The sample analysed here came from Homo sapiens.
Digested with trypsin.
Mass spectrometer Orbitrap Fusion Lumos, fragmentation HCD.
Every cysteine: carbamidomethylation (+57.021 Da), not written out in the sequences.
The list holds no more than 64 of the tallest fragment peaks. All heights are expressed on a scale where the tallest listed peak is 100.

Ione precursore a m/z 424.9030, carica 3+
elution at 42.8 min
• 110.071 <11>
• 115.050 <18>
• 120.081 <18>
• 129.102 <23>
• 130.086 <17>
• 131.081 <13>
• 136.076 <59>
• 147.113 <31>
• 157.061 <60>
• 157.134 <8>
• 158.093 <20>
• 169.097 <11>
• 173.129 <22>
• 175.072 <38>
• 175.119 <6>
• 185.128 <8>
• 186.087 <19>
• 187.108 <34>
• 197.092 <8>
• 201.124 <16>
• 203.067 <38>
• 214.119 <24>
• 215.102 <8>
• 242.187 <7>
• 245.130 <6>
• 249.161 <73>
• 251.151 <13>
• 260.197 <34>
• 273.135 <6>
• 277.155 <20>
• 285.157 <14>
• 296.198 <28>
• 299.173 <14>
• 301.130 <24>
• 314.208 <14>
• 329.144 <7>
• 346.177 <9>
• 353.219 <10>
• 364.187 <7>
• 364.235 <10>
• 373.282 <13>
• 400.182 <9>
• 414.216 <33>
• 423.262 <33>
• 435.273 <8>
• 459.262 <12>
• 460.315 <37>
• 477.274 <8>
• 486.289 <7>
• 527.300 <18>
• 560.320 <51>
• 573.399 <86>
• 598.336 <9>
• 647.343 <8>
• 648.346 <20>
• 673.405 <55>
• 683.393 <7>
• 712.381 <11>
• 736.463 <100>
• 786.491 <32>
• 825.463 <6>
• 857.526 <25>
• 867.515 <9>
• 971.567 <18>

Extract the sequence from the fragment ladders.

Since the precursor at m/z 424.9030 has charge 3+, its neutral mass is 1271.687 Da.

The y ions, taken from the C-terminus, build up from water plus a proton (19.018):
y1 147.113: +128.095 = K
y2 260.197: +113.084 = L/I
y3 423.262: +163.065 = Y
y4 560.320: +137.058 = H
y5 673.405: +113.085 = L/I
y6 786.491: +113.086 = L/I
y7 857.526: +71.035 = A
y8 971.567: +114.041 = N
How far from the last y ion to MH+? 301.13 = residues left unassigned

Together the steps give {301.13}NALLHYLK, with each open stretch written as its mass. L is written for L/I.

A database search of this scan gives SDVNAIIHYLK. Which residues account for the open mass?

SDV weighs 301.127, for the gap of 301.13.
The peptide's calculated mass is 1271.687 Da.

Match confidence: 99%
Peak annotations: 147.113 -> y1; 260.197 -> y2; 423.262 -> y3; 560.320 -> y4; 673.405 -> y5; 786.491 -> y6; 857.526 -> y7; 971.567 -> y8; 486.289 -> y8^2; 203.067 -> b2; 129.102 -> y1-18; 130.086 -> y1-17; 242.187 -> y2-18; 175.072 -> a2; 285.157 -> internal VNA; 299.173 -> internal NAI; 329.144 -> internal DVN; 364.235 -> internal IIH; 400.182 -> internal DVNA; 414.216 -> internal IHY; 435.273 -> internal AIIH; 527.300 -> internal IIHY; 110.071 -> Imm-H; 136.076 -> Imm-Y